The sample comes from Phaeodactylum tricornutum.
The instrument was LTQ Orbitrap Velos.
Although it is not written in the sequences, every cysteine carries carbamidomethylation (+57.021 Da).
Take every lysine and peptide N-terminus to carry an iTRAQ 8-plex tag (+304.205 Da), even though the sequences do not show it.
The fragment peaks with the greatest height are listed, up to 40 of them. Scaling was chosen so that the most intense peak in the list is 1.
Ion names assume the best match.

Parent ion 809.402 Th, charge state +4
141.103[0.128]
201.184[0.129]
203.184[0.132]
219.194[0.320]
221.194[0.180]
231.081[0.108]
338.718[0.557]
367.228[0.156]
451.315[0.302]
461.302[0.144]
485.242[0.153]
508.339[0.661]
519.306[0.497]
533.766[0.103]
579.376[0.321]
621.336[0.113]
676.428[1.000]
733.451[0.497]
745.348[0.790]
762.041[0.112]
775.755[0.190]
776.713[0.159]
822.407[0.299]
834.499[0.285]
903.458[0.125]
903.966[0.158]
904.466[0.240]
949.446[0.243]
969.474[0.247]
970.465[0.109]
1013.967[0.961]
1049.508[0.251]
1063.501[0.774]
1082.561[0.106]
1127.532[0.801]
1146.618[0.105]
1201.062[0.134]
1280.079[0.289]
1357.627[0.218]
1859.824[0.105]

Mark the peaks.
[(338.718, "y4^2"), (367.228, "y5^2"), (451.315, "y1"), (461.302, "b2"), (508.339, "y2"), (579.376, "y3"), (621.336, "b3"), (676.428, "y4"), (733.451, "y5"), (822.407, "b5"), (834.499, "y6"), (949.446, "b14^2"), (969.474, "b6"), (970.465, "b6 iso1"), (1013.967, "b15^2"), (1063.501, "b16^2"), (1082.561, "b7"), (1127.532, "b17^2"), (1280.079, "b20^2"), (1357.627, "b9")]

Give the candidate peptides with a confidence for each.
#1 GVCSNFLCDTRPGEEVQM[+15.9949]TGPAGK (almost certain, 99%)

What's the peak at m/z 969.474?
The peak at m/z 969.474 is b6: the first 6 residues (GVCSNF), charge 1+.

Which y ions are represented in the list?
y1, y2, y3, y4, y5 and y6.

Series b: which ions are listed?
b2, b3, b5, b6, b7, b9, b14, b15, b16, b17 and b20.